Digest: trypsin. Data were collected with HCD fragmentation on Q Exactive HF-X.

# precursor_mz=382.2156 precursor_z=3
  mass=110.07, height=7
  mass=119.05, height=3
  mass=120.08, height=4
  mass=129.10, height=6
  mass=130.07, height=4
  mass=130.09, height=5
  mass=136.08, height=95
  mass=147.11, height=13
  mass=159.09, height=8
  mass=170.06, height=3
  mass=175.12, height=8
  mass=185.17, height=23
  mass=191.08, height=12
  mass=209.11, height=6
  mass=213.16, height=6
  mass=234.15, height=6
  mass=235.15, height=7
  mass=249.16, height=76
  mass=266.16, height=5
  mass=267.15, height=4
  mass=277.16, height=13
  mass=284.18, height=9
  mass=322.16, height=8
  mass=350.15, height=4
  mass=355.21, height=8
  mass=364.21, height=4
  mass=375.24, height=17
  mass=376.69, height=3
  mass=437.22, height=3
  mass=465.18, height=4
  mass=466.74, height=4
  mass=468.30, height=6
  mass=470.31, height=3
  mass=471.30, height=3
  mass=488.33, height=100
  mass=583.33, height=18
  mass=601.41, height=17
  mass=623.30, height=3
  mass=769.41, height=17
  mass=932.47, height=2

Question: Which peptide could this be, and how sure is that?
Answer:
1. VLYWDIAHK	high, 99%

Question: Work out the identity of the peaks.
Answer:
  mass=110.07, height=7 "imm(H)"
  mass=119.05, height=3 "n/a"
  mass=120.08, height=4 "n/a"
  mass=129.10, height=6 "y1-H2O+"
  mass=130.07, height=4 "n/a"
  mass=130.09, height=5 "y1-NH3+"
  mass=136.08, height=95 "imm(Y)"
  mass=147.11, height=13 "y1+"
  mass=159.09, height=8 "imm(W)"
  mass=170.06, height=3 "n/a"
  mass=175.12, height=8 "n/a"
  mass=185.17, height=23 "a2+"
  mass=191.08, height=12 "n/a"
  mass=209.11, height=6 "int(AH)"
  mass=213.16, height=6 "b2+"
  mass=234.15, height=6 "n/a"
  mass=235.15, height=7 "n/a"
  mass=249.16, height=76 "int(LY-CO)"
  mass=266.16, height=5 "y2-H2O+"
  mass=267.15, height=4 "y2-NH3+"
  mass=277.16, height=13 "int(LY)"
  mass=284.18, height=9 "y2+"
  mass=322.16, height=8 "int(YW-CO)"
  mass=350.15, height=4 "int(YW)"
  mass=355.21, height=8 "y3+"
  mass=364.21, height=4 "n/a"
  mass=375.24, height=17 "n/a"
  mass=376.69, height=3 "y6-NH3++"
  mass=437.22, height=3 "int(DIAH)"
  mass=465.18, height=4 "int(YWD)"
  mass=466.74, height=4 "y7++"
  mass=468.30, height=6 "y4+"
  mass=470.31, height=3 "n/a"
  mass=471.30, height=3 "n/a"
  mass=488.33, height=100 "n/a"
  mass=583.33, height=18 "y5+"
  mass=601.41, height=17 "n/a"
  mass=623.30, height=3 "n/a"
  mass=769.41, height=17 "y6+"
  mass=932.47, height=2 "y7+"

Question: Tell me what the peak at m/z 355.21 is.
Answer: The m/z 355.21 peak is y3+, meaning the last 3 residues (AHK), charge 1+.